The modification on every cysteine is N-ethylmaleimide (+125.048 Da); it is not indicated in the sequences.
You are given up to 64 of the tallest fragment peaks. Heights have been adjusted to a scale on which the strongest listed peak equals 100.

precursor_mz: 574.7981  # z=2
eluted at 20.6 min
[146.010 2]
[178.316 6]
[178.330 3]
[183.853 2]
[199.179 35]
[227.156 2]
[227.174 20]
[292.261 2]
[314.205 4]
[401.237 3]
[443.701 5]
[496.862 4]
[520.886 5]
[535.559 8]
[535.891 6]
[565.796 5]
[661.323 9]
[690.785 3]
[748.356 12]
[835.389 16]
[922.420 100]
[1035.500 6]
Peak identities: 661.323 y6 | 748.356 y7 | 835.389 y8 | 922.420 y9 | 1035.500 y10 | 227.174 b2 | 314.205 b3 | 401.237 b4 | 199.179 a2 | 565.796 p-H2O 2+
Sequence: LLSSSSPQSSR (secure)
Chemical formula: C46H81N15O19 | Calculated monoisotopic mass: 1147.5833 Da | Precursor error: -1.5 ppm | Matched intensity: 82% | Backbone bonds with an ion: 5 of 10 | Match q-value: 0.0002 | Protein: GTP cyclohydrolase 1 (RHTO0S_05e09054g, A0A061AUS6) | Organism: Rhodotorula toruloides | Neutral mass: 1147.582 Da | Cleavage: one end was not made by the enzyme

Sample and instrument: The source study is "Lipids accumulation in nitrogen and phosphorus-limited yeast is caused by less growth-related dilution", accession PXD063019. Organisms in this study: Yarrowia lipolytica and Rhodotorula toruloides. Protease used: trypsin. The fragmentation method was HCD.